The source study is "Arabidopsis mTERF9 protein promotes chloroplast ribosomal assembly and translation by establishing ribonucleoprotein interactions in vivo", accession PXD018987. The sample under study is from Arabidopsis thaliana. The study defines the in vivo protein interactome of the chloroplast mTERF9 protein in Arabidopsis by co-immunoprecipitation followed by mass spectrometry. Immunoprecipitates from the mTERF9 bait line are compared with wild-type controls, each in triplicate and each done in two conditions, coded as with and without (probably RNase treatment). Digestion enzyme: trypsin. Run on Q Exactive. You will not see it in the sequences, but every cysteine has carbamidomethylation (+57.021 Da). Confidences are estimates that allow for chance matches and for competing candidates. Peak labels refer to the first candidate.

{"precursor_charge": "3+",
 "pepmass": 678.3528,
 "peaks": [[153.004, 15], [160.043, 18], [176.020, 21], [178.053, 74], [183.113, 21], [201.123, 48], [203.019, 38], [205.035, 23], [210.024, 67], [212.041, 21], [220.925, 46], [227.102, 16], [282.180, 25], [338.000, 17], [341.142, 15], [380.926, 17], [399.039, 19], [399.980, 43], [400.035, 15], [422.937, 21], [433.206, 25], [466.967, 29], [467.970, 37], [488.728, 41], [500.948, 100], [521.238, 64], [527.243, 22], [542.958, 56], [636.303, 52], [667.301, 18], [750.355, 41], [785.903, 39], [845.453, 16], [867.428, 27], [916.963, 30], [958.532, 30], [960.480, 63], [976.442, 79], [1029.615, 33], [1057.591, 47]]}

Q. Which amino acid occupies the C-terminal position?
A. The residue is arginine (R).

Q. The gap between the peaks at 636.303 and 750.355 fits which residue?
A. A residue mass of 114.043, that of asparagine (N), matches the observed gap of 114.052.

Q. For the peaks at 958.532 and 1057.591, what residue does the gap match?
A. A residue mass of 99.068, that of valine (V), matches the observed gap of 99.059.

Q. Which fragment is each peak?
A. y5 636.303 | y6 +N 750.355 | y8 +PE 976.442 | y8^2 488.728 | y13^2 785.903 | y14^2 +Y 867.428 | y15^2 +V 916.963 | y16^2 +S 960.480 | b2 +IS 201.123 | b7 845.453 | b8 +I 958.532 | b9 +V 1057.591 | y4-H2O 521.238 | b2-H2O 183.113 | b3-H2O 282.180 | int PE 227.102 | int PEN 341.142

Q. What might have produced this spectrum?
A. ISVYPREIVPENPNSYR
Assignment confidence: near certain, 99%

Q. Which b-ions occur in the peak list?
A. b2, b7, b8 and b9.

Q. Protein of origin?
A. Large ribosomal subunit protein bL27c (RPL27, Q9FLN4), residues 136 to 152 (other genes whose proteins hold it: 4).

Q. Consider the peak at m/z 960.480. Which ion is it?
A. m/z 960.480 represents y16^2, namely the last 16 residues (SVYPREIVPENPNSYR), charge 2+.

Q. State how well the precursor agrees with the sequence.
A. Taking 678.3532 as the calculated m/z, the error equals -0.6 ppm.